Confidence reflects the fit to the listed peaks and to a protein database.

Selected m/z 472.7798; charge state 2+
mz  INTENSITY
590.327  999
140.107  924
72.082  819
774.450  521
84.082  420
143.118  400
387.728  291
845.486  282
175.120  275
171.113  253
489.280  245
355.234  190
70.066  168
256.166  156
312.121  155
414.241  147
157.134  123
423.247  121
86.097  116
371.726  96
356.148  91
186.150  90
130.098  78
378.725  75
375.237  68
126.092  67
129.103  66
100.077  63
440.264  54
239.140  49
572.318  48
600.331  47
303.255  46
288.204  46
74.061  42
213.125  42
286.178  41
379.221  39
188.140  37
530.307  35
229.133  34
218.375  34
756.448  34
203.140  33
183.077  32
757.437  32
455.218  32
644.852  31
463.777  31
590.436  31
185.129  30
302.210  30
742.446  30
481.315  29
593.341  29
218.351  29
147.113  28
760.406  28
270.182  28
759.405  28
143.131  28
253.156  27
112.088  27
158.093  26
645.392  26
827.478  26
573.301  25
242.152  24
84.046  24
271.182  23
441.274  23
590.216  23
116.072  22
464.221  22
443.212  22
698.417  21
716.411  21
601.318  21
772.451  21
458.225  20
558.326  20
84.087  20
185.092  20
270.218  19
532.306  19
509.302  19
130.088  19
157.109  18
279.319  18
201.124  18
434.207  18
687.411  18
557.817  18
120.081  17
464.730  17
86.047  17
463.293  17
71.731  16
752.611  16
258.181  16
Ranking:
#1 VAK[+56.0262]TNSLR [90%]
PTMs: propionylation on K3; Calculated mass: 943.5451 Da; Mass error: -0.0 ppm; Intensity explained: 57%; Bond coverage: 7 of 7; From protein: Borealin (CDCA8, Q53HL2); Protein positions: 10-17; Neutral mass: 943.545 Da; Order not shown by the fragments: none
Ions assigned: 72.082: imm(V), 74.061: imm(T), 86.097: imm(L/I), 112.088: imm(R-NH3), 143.118: a2, 157.109: y1-H2O, 158.093: y1-NH3, 171.113: b2, 175.120: y1, 201.124: internal SL, 256.166: internal AK[+56.0262], 258.181: internal K[+56.0262]T-CO, 286.178: internal K[+56.0262]T, 288.204: y2, 355.234: b3, 375.237: y3, 378.725: y6-H2O(2+), 387.728: y6(2+), 414.241: y7-H2O(2+), 423.247: y7(2+), 463.777: precursor-H2O(2+), 489.280: y4, 572.318: y5-H2O, 573.301: y5-NH3, 590.327: y5, 774.450: y6, 827.478: y7-H2O, 845.486: y7

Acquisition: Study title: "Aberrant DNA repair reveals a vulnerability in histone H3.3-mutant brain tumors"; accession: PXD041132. The sample was taken from Homo sapiens. The sample: strain: U2OS; material: cells (histone gel bands from total extract). Enzyme: trypsin. Instrument: Q Exactive HF (fragmentation by HCD).